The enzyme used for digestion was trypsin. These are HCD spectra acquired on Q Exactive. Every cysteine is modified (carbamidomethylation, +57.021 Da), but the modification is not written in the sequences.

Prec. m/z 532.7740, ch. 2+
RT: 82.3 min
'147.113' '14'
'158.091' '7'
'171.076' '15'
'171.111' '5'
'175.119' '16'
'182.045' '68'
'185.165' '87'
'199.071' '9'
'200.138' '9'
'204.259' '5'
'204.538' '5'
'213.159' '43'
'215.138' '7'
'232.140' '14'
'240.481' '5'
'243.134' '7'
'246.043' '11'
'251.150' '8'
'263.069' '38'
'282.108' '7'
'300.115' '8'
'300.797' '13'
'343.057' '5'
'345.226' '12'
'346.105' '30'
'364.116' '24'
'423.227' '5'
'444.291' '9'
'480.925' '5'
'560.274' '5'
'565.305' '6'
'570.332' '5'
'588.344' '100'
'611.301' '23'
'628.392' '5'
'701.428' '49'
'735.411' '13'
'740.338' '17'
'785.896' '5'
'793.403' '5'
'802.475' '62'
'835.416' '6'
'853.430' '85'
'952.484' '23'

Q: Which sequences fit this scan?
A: DM[Oxidation]TLGSVLGR
Confidence: firm, 99%

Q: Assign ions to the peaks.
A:
588.344 y6
185.165 internal VL-28
802.475 y8
701.428 y7
213.159 internal VL
263.069 b2
346.105 b3-18
364.116 b3
175.119 y1
232.140 y2
345.226 y3
199.071 b2-64
444.291 y4
300.115 b3-64
215.138 internal TL
158.091 y1-17
570.332 y6-18
171.111 internal LG

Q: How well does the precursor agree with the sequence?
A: By calculation the m/z is 532.7739, which means an error of +0.2 ppm.

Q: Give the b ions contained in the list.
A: b2 and b3.